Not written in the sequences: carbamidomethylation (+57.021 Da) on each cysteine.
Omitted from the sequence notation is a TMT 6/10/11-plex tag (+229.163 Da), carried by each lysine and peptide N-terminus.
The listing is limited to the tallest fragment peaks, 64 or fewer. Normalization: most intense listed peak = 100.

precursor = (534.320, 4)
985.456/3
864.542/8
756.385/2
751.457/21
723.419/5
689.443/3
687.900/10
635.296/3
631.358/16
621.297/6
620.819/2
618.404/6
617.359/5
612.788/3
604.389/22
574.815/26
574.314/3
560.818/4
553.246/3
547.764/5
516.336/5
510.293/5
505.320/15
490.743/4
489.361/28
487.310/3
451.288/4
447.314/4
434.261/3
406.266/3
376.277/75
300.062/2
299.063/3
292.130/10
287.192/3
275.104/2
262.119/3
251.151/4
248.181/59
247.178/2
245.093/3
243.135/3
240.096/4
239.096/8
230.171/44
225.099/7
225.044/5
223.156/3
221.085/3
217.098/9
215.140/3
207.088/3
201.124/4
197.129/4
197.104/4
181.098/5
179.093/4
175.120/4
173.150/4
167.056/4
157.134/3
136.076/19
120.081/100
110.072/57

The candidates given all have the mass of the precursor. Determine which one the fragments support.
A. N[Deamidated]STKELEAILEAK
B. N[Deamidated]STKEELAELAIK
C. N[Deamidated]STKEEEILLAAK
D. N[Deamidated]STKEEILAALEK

N[Deamidated]STKEEILAALEK (D). The counts of b and y ions that match are 6 for A, 5 for B, 4 for C and 9 for D.

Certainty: 99%
Ions assigned:
376.28	y1
230.17	tag ion
574.82	b6²⁺
631.36	b7²⁺
505.32	y2
687.90	b8²⁺
618.40	y3
510.29	b5²⁺
723.42	b9²⁺
487.31	y2-H2O
689.44	y4